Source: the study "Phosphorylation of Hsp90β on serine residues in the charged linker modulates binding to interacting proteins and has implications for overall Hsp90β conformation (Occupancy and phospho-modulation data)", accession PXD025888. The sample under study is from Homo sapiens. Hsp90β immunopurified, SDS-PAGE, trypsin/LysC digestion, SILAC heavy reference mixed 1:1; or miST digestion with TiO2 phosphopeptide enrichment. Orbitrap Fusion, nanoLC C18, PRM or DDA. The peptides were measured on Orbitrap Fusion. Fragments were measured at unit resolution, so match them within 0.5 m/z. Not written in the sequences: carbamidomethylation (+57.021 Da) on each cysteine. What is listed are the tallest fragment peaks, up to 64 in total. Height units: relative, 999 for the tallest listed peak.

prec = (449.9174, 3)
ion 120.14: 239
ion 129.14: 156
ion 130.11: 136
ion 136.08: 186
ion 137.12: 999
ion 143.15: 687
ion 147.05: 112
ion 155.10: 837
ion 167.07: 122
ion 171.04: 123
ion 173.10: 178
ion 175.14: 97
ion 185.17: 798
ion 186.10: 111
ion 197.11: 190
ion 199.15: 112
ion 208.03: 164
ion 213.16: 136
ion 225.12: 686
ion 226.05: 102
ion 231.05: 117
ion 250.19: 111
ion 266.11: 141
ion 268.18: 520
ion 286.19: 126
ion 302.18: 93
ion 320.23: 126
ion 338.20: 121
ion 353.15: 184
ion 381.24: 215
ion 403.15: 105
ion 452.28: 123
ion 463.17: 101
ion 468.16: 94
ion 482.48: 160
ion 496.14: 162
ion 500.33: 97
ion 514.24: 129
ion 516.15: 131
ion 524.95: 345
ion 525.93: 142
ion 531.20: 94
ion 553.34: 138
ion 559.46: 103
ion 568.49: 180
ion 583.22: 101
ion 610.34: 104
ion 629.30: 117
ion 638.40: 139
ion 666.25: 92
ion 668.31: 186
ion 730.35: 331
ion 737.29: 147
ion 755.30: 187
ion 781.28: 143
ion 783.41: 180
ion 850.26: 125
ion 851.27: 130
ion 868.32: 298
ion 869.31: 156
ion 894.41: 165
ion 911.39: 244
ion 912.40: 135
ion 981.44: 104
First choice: VLSHQDDTALLK(+8) - almost certain
Modified residues: a heavy SILAC label on K12; Formula: C52[13C]6H98N14[15N]2O20; Calculated mass: 1346.7285 Da; Matched intensity: 39%; Protein match: Cullin-5 (CUL5, Q93034)
Peak identities: 137.12 y1-H2O, 155.10 y1, 185.17 a2, 213.16 b2, 250.19 y2-H2O, 268.18 y2, 381.24 y3, 452.28 y4, 524.95 y9^2, 553.34 y5, 568.49 y10^2, 668.31 y6, 783.41 y7, 911.39 y8, 912.40 y8+i